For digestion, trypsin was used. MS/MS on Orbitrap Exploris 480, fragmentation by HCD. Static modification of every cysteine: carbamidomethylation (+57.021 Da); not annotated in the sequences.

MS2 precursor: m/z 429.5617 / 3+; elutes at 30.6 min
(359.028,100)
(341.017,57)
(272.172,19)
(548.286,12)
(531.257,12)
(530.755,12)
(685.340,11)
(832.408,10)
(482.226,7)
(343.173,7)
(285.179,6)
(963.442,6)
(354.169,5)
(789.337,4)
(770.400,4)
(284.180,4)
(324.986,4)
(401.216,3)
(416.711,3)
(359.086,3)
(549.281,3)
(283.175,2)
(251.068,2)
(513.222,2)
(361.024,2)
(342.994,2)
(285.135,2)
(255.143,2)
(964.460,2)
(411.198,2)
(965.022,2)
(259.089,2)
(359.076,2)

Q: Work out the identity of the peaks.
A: y2+ at 272.172 | y3+ at 401.216 | y4+ at 548.286 | y5+ at 685.340 | y5++ at 343.173 | y6+ at 832.408 | y6++ at 416.711 | y7+ at 963.442 | y7++ at 482.226 | y8++ at 530.755 | y8+++ at 354.169 | y2-NH3+ at 255.143 | y4-NH3+ at 531.257 | internal PMFHFE at 789.337

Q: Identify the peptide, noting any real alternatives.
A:
- LLPMFHFEPR | firm